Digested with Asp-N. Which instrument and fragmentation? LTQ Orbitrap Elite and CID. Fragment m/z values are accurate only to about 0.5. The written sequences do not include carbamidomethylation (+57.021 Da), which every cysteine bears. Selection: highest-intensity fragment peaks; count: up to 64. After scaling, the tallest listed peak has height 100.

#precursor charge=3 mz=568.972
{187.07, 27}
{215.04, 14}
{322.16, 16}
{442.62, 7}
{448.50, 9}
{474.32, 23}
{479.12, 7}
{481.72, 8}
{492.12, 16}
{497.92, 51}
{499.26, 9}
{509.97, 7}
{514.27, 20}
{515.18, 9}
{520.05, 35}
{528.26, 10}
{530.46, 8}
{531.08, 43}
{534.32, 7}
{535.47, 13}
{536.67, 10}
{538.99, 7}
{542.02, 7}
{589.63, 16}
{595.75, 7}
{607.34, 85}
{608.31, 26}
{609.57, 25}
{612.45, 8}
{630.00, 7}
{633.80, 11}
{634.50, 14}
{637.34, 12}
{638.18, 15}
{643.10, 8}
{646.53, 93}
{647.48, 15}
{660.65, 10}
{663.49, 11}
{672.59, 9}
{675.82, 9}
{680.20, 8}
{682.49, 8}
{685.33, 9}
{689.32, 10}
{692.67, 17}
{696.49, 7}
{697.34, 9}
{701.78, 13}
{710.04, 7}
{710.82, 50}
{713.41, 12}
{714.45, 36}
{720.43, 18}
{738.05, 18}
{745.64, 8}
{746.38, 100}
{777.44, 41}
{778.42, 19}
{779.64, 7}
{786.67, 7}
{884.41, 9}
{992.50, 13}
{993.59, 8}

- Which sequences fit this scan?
  DVAKNGKSQGLGLDRF (99%)

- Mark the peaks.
  187.07: a2
215.04: b2
322.16: y2
497.92: y14^3+
514.27: b15^3+
528.26: b5
531.08: y15^3+
589.63: y11^2+
607.34: y5
608.31: y5 isotope
646.53: y12^2+
692.67: b14^2+
710.82: y13^2+
713.41: b7
720.43: y6
746.38: y14^2+
777.44: y7
778.42: y7 isotope
786.67: y15-H2O^2+
992.50: y9
993.59: y9 isotope

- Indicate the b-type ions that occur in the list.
  b2, b5, b7, b14 and b15.